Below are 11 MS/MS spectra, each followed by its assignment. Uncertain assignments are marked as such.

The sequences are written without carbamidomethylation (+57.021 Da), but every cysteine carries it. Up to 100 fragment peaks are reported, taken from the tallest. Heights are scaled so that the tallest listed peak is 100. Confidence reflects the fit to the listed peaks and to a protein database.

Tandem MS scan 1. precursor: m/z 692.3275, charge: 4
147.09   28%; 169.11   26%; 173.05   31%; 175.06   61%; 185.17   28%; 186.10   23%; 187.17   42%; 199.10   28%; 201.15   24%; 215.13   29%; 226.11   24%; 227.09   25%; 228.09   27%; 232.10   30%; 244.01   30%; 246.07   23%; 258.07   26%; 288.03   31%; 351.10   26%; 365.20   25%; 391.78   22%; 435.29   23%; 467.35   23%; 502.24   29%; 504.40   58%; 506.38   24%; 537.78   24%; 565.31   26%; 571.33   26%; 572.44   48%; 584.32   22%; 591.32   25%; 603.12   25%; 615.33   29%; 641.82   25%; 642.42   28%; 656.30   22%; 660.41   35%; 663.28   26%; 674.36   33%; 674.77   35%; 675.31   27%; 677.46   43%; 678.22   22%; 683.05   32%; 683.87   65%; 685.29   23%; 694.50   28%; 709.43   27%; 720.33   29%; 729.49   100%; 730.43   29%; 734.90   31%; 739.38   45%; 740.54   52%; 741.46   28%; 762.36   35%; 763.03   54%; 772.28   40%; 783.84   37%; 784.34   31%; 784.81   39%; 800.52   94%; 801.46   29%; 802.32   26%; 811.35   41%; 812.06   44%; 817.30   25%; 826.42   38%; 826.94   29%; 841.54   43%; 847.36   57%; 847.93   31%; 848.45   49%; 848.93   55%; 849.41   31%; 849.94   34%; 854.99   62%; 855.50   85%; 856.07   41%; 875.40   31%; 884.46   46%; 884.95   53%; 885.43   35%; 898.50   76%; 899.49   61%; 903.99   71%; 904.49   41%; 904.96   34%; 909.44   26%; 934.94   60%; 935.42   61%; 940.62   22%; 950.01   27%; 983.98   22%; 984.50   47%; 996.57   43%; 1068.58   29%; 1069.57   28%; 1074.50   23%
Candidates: {"SREEARAQEAAEFEEM[+15.9949]AAWALAAGR": "tentative, 50%"}
Interpreted peaks: b6 (729.49) | b7 (800.52) | y16^2 (855.50) | y1 (175.06) | y14^2 (784.81) | y2 (232.10) | b4 (502.24) | y13^2 (720.33) | b7 iso1 (801.46) | b6 iso1 (730.43) | b6^2 (365.20) | y18^2 (983.98)

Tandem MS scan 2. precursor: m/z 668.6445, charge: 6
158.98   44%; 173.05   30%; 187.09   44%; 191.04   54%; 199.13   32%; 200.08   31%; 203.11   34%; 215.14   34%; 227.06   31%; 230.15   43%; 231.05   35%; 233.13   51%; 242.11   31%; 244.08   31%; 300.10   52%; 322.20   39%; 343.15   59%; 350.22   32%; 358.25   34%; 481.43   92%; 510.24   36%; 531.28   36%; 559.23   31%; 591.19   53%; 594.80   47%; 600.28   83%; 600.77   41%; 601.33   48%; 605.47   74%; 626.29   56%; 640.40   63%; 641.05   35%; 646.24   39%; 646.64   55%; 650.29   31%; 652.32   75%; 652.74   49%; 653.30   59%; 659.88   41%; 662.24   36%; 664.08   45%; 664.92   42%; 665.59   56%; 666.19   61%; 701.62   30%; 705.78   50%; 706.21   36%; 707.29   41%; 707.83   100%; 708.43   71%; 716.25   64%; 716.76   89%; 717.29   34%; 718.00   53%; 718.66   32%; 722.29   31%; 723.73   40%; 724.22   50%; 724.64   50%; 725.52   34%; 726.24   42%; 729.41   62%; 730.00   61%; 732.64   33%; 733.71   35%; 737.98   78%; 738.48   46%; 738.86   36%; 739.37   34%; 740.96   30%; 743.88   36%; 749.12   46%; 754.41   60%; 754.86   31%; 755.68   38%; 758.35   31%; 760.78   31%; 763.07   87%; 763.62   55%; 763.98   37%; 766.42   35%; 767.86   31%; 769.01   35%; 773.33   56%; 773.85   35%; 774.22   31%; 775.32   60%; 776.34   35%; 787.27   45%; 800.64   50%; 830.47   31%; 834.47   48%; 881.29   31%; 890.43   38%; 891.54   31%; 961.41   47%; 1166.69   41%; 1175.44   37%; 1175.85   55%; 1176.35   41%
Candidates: {"YWCNDGKTPGAVNACHLSCSALLQDNIADAVACAKR": "good, 90%"}
Interpreted peaks: y5 (605.47) | y7 (775.32) | y9 (961.41) | immonium W (158.98) | a2 (322.20) | y8 (890.43) | b21^2 (1175.44) | b3 (510.24) | y7 iso1 (776.34) | b2 (350.22)

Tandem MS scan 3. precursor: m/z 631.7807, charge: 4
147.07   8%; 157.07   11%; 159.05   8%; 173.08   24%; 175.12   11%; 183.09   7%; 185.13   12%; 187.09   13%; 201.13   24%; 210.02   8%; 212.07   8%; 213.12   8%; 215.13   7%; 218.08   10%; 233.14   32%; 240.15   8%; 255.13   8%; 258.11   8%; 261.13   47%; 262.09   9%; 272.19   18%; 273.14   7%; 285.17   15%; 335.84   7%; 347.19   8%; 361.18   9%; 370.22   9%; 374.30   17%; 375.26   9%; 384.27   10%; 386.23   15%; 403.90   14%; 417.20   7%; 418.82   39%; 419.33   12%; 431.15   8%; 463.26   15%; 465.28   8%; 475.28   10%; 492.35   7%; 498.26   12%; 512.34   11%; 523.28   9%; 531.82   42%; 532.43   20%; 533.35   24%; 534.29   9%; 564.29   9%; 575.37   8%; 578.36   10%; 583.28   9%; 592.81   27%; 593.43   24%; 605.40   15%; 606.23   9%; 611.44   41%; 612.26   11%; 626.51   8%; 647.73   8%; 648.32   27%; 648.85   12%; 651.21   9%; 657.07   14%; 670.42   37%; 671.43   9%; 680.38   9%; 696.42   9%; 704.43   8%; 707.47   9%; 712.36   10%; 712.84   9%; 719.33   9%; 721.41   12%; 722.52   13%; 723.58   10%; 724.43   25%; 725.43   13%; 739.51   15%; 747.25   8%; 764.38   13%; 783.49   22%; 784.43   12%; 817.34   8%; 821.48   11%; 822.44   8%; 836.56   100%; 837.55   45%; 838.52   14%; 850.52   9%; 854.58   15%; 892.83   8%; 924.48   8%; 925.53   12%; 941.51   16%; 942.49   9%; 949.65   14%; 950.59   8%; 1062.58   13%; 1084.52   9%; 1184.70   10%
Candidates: {"ISDDFGECCCAPYLPGGLHSIR": "firm, 99%"}
Interpreted peaks: y8 (836.56) | y8 iso1 (837.55) | y8^2 (418.82) | b2 (201.13) | y7 (739.51) | y11^2 (605.40) | y9 (949.65) | b7 (764.38) | y4 (512.34) | y1 (175.12) | b5 (578.36) | b9 (1084.52) | b8 (924.48) | b4 (431.15) | b2-H2O (183.09)

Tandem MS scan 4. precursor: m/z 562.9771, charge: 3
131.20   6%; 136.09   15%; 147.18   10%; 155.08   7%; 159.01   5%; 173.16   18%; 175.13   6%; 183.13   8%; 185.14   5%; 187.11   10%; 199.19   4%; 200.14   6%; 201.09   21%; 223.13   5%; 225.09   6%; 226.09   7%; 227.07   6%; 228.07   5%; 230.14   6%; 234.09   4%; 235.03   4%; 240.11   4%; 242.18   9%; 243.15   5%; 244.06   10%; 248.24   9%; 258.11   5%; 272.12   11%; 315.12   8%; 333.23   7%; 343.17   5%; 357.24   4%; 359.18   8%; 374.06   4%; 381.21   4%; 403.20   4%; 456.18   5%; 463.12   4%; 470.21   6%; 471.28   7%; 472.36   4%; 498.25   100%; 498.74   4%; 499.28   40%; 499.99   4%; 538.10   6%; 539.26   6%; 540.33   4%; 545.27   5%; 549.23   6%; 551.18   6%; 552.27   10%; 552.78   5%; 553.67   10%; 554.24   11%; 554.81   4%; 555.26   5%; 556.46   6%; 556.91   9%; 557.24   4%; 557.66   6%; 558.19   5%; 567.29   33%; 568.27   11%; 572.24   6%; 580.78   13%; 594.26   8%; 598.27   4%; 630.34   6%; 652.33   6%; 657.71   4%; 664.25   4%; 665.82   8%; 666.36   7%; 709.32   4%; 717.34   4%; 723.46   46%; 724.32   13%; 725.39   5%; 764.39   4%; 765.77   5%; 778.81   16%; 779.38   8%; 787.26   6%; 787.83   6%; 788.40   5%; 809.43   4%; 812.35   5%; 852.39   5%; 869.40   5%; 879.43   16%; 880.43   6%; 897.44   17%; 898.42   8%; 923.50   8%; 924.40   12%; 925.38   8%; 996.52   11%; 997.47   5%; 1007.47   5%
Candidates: {"LQDAVGPPKVDPHSVK": "firm, 99%"}
Interpreted peaks: y14^2 (723.46) | y5 (567.29) | y11^2 (580.78) | y5 iso1 (568.27) | y1 (147.18) | b2 (242.18) | y3 (333.23) | b3 (357.24)

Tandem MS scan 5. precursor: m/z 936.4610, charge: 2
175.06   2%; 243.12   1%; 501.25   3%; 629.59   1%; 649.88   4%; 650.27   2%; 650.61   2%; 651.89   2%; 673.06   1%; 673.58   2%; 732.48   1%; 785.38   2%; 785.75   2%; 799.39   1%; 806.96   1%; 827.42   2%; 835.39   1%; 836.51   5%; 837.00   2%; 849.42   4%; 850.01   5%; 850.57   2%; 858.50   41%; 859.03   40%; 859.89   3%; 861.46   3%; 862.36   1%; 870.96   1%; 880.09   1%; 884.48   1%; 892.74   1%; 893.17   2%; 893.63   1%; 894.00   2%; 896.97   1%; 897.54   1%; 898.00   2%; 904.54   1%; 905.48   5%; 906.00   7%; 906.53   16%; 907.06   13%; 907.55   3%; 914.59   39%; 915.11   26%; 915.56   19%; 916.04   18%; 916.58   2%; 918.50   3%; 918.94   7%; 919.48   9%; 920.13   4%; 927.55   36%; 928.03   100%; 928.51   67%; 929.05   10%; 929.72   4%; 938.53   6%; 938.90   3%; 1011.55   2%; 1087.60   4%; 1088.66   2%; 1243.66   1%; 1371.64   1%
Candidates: {"NQTTEMRPERQPQTR": "firm, 99%"}
Interpreted peaks: y7 (914.59) | precursor-H2O^2 (927.55) | b14^2 (849.42) | b9 (1087.60) | y10^2 (649.88) | b7 (861.46) | y4 (501.25) | y6 (785.38) | y1 (175.06) | b9 iso1 (1088.66) | b7 iso1 (862.36)

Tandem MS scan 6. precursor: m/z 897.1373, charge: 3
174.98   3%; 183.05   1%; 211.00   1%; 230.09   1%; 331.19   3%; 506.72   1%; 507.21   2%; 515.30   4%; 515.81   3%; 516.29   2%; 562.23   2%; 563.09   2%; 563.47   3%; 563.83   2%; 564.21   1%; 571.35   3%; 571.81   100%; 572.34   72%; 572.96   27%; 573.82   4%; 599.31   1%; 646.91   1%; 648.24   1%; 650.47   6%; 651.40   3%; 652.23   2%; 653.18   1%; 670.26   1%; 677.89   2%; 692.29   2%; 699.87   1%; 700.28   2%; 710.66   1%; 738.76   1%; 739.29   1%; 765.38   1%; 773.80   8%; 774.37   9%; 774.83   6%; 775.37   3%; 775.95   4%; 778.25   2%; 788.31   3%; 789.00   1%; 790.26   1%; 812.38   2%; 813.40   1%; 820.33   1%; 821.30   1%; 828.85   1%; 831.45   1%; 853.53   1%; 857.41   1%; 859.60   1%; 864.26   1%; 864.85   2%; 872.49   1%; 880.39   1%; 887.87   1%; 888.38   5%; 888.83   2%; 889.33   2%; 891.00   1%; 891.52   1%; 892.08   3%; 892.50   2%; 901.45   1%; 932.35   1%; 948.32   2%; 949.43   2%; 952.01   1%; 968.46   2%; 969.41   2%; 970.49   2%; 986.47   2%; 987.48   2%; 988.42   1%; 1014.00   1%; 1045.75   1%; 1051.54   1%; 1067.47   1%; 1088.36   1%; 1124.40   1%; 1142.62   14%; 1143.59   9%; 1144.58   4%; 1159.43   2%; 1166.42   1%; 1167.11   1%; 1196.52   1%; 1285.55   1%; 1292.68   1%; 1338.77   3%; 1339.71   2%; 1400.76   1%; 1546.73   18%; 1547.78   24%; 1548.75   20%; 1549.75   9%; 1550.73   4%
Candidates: {"ELELLTITGDGFDSQSYTFLKALK": "good, 90%"}
Interpreted peaks: b11^2 (571.81) | y5 (572.34) | y13 (1547.78) | y13 iso1 (1548.75) | b11 (1142.62) | b11 iso1 (1143.59) | y13^2 (774.37) | y3 (331.19)

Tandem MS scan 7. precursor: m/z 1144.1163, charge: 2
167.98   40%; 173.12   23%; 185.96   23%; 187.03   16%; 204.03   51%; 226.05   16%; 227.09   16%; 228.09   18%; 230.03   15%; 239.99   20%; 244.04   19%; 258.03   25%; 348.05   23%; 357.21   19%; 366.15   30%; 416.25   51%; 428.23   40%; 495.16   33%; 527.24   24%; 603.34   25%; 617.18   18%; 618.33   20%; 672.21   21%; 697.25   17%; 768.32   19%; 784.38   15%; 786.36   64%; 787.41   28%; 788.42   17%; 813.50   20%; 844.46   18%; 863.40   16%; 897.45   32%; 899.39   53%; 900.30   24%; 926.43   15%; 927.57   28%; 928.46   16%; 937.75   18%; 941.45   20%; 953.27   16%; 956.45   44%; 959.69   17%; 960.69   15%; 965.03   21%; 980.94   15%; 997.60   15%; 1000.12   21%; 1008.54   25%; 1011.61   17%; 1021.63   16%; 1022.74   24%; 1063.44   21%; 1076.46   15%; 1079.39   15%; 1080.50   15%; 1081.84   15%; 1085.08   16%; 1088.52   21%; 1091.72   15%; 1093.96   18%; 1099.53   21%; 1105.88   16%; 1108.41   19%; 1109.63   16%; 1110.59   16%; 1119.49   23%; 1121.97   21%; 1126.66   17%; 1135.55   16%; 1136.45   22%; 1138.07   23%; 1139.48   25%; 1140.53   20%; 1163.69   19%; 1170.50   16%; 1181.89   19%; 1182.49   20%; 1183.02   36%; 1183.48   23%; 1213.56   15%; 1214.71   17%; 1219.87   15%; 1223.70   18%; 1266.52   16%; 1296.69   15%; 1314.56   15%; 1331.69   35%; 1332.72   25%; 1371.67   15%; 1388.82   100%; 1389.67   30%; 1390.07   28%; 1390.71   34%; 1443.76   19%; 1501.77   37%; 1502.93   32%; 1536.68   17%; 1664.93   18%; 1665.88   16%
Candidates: {"TTYEKYLGPQYVAGITNLKK": "firm, 99%"}
Interpreted peaks: y13 (1388.82) | b6 (786.36) | b7 (899.39) | b8 (956.45) | y14 (1501.77) | y12 (1331.69) | b4 (495.16) | y16^2 (897.45) | y14 iso1 (1502.93) | b3 (366.15) | y13 iso1 (1389.67) | b6 iso1 (787.41) | y5 (603.34) | y12 iso1 (1332.72) | b7 iso1 (900.30) | b3-H2O (348.05) | b12 (1443.76) | b6-H2O (768.32) | y15 (1664.93) | y8 (844.46) | y15 iso1 (1665.88)

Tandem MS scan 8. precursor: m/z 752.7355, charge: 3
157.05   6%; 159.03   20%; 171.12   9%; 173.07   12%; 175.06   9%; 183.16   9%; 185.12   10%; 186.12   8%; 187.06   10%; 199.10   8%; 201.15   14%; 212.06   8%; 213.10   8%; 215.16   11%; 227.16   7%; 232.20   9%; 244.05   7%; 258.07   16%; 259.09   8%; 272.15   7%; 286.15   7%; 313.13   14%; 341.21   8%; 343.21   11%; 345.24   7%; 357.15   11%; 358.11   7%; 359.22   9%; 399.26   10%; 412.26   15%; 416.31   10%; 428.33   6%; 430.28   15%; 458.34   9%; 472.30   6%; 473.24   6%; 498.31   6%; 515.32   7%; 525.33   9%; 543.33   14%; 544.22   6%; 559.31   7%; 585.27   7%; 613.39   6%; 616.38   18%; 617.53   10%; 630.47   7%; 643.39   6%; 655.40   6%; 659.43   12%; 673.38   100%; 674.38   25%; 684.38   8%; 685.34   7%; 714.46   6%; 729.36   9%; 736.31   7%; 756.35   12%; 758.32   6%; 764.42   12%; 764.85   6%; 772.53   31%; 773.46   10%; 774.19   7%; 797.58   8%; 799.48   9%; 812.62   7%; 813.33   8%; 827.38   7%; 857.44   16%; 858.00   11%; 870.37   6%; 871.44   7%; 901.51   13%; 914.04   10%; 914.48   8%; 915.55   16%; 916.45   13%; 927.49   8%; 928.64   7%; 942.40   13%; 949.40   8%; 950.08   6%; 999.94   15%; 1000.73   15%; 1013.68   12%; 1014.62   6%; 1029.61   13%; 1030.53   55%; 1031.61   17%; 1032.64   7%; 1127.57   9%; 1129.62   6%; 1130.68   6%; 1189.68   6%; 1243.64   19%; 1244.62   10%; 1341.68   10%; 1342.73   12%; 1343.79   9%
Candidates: {"ADAAVWTLSDRQGITKSAPLR": "fair, 70%"}
Interpreted peaks: b10 (1030.53) | y7 (772.53) | immonium W (159.03) | b10 iso1 (1031.61) | b16^2 (857.44) | b3 (258.07) | y18^2 (999.94) | y5 (543.33) | y12 (1341.68) | b2 (187.06) | y7 iso1 (773.46) | y1 (175.06) | y20^3 (729.36) | y5-H2O (525.33) | b18-H2O^2 (927.49) | y5^2 (272.15) | y5 iso1 (544.22) | b5 (428.33) | y1-H2O (157.05)

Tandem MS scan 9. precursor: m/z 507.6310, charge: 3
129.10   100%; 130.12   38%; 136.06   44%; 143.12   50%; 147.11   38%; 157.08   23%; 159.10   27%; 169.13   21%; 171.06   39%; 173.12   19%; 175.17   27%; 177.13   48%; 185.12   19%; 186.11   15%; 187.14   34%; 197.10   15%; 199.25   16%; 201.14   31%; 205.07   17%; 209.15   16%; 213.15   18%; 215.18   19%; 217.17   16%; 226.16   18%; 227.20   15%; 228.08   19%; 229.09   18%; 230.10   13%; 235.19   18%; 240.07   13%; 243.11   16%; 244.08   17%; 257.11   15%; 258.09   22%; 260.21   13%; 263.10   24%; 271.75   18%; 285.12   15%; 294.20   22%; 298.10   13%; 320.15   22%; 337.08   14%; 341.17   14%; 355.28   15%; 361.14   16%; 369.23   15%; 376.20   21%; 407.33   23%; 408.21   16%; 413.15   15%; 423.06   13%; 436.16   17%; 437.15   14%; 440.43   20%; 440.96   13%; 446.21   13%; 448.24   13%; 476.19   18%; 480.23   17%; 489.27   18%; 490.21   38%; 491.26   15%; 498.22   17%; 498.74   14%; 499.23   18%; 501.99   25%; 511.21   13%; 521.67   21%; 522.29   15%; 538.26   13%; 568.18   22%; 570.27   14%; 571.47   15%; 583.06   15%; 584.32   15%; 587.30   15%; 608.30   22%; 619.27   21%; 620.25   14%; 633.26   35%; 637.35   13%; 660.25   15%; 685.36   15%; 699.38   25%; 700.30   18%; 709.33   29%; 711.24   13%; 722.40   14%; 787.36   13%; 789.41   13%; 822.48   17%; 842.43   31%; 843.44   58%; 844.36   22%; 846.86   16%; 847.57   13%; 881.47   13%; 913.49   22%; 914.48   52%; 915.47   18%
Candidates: {"KRVSVELTNSLFK": "firm, 99%"}
Interpreted peaks: y1-H2O (129.10) | b2^2 (143.12) | y1 (147.11) | y6 (709.33) | b6 (699.38) | y5 (608.30) | b8 (913.49) | y2 (294.20) | y8^2 or y4-H2O (476.19) | y7 (822.48) | y6^2 (355.28) | b2 (285.12) | b5 (570.27)

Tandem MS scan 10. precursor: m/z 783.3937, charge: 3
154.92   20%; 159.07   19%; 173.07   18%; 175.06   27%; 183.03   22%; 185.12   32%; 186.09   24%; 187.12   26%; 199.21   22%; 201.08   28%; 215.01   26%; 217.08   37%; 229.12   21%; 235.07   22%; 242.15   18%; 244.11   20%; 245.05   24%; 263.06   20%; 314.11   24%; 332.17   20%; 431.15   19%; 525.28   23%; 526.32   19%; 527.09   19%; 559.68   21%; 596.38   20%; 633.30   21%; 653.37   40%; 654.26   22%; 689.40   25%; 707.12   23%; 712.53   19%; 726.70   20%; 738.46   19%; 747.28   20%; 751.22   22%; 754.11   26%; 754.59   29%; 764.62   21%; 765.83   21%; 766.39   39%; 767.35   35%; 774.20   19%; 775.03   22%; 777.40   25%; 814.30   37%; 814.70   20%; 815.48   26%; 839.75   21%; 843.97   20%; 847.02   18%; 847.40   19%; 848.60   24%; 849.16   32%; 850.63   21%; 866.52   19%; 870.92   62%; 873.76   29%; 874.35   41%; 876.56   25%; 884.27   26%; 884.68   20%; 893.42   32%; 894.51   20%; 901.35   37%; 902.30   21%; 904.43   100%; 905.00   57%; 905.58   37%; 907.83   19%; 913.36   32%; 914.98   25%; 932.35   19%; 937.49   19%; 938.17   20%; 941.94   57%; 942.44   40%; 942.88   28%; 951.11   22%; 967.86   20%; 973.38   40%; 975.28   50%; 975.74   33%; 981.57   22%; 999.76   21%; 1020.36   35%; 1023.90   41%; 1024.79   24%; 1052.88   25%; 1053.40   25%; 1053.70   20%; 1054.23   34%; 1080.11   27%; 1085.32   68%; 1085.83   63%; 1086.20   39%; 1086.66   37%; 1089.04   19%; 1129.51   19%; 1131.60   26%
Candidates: {"VGDPGVAGLPGEKGEKGESGEPGPK": "good, 90%"}
Interpreted peaks: b8 (653.37) | b9 (766.39) | b21^2 (975.74) | y17^2 (848.60) | b6 or b12^2 (525.28) | b17^2 (775.03) | b7 (596.38) | y2 or a3 (244.11)

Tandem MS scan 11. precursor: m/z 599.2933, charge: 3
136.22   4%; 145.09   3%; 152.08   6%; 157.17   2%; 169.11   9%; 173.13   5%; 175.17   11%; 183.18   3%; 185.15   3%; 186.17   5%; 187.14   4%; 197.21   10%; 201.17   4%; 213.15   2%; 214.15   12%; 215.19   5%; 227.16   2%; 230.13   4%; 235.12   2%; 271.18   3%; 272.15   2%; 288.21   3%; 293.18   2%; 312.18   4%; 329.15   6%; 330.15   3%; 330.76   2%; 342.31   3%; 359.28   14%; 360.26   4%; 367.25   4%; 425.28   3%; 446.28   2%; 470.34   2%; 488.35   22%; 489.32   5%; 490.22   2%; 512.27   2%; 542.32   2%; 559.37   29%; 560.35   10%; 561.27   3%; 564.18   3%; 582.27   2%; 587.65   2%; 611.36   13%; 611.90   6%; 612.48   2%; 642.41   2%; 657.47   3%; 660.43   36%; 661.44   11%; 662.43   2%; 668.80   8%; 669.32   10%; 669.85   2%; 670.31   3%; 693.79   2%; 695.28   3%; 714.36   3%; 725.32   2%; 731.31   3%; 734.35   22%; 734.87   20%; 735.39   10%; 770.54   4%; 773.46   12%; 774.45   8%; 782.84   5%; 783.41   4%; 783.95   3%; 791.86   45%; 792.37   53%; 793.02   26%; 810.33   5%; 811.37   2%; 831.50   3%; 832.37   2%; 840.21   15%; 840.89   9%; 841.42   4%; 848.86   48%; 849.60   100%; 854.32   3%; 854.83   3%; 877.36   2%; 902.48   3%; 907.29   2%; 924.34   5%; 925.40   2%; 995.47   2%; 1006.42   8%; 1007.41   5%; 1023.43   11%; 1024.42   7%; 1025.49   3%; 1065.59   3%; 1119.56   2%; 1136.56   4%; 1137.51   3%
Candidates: no peptide assigned

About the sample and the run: Organism(s): Homo sapiens. Pilot clinical proteomics study testing whether proteins measured in residual ThinPrep cervical cytology samples (notably MCM3 and EVPL) can discriminate women with no lesion (NILM), ASC-US and low-grade lesion or worse (≥LSIL). These runs are the label-free DDA shotgun analyses of individual patient ThinPrep samples, measured in monthly batches on two Orbitrap instruments; targeted PRM was used for quantification. The digesting enzyme was trypsin. MS2 resolution: low (0.5 m/z tolerance).